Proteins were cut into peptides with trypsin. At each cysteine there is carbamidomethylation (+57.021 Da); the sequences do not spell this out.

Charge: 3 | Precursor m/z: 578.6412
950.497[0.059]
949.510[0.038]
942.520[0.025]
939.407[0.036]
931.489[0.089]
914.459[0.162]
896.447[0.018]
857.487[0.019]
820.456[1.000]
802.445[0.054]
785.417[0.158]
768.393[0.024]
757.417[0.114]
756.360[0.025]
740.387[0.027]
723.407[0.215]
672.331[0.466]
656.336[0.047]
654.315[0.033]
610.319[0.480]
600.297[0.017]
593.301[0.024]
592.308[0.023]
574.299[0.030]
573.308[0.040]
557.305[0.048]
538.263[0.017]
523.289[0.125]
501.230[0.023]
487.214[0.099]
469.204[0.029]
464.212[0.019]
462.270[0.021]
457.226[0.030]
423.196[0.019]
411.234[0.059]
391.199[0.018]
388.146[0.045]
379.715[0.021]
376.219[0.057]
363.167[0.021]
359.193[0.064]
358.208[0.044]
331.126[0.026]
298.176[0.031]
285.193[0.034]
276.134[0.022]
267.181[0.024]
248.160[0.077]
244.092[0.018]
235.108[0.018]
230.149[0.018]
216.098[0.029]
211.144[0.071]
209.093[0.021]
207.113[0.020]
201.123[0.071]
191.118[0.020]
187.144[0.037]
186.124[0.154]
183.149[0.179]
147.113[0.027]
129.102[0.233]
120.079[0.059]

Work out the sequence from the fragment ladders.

The precursor sits at m/z 578.6412 with charge 3+, so the neutral mass is 1732.902 Da.

y series from the C-terminal end, starting value H2O + H+ (19.018):
y1 147.113: +128.095 = K
y2 248.160: +101.047 = T
y3 376.219: +128.059 = Q
y4 523.289: +147.070 = F
y5 610.319: +87.030 = S
y6 723.407: +113.088 = L/I
y7 820.456: +97.049 = P
Delta mass, final y ion to intact peptide (MH+): 913.45 = an unread stretch

With a proton (1.007) as the starting point, the b ladder from the N-terminus reads:
b2 186.124: +185.117 = a gap consistent with G + K
b3 285.193: +99.069 = V
b 557.305: +272.112 = an unread stretch
b 672.331: +115.026 = D
b 785.417: +113.086 = L/I
b 914.459: +129.042 = E

Result: [gap 185.117]V[gap 272.112]DLEPLSFQTK, incomplete where a mass is shown. L is written for L/I.

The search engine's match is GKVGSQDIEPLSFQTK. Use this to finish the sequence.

- GK: calculated 185.116, observed 185.117
- GSQ: calculated 272.112, observed 272.112
Total: 1732.900 Da calculated, 1732.902 Da from the precursor.

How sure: 0.99
Annotated peaks: [(120.079, "imm. F"), (129.102, "y1-H2O"), (147.113, "y1"), (183.149, "internal PL-CO"), (186.124, "b2"), (201.123, "internal LS"), (207.113, "internal SF-CO"), (211.144, "internal PL"), (216.098, "internal SQ"), (230.149, "y2-H2O"), (235.108, "internal SF"), (244.092, "internal QD"), (248.160, "y2"), (267.181, "b3-H2O"), (276.134, "internal FQ"), (285.193, "b3"), (298.176, "internal PLS"), (331.126, "internal SQD"), (358.208, "y3-H2O"), (359.193, "y3-NH3"), (363.167, "internal SFQ"), (376.219, "y3"), (388.146, "internal GSQD"), (411.234, "b5-H2O"), (464.212, "internal SFQT"), (523.289, "y4"), (557.305, "b6"), (592.308, "y5-H2O"), (610.319, "y5"), (654.315, "b7-H2O"), (672.331, "b7"), (723.407, "y6"), (757.417, "a8"), (768.393, "b8-NH3"), (785.417, "b8"), (802.445, "y7-H2O"), (820.456, "y7"), (896.447, "b9-H2O"), (914.459, "b9"), (931.489, "y8-H2O")]